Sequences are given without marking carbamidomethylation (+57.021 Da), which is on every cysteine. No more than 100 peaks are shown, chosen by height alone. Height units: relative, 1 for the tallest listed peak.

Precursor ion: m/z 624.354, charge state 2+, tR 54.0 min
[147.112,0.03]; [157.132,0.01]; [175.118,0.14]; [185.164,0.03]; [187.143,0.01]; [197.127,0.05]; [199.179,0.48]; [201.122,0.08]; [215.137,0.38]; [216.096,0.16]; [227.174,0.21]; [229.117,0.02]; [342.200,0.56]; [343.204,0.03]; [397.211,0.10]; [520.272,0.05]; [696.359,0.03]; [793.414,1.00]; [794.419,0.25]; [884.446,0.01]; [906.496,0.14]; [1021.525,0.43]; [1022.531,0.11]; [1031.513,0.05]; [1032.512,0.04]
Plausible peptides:
1) LIDLPGTYSLR: near certain
PTMs: none; Calculated monoisotopic mass: 1246.6921 Da; Intensity explained: 81%; Order taken from the database: G6-L10
Peak identities:
175.118 → y1
199.179 → a2
201.122 → internal SL
227.174 → b2
229.117 → internal ID
342.200 → b3
343.204 → b3 M+1
397.211 → y7^2+
696.359 → y6
793.414 → y7
794.419 → y7 M+1
906.496 → y8
1021.525 → y9
1022.531 → y9 M+1

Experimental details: Protease for the digest: trypsin. Instrument | Q Exactive HF.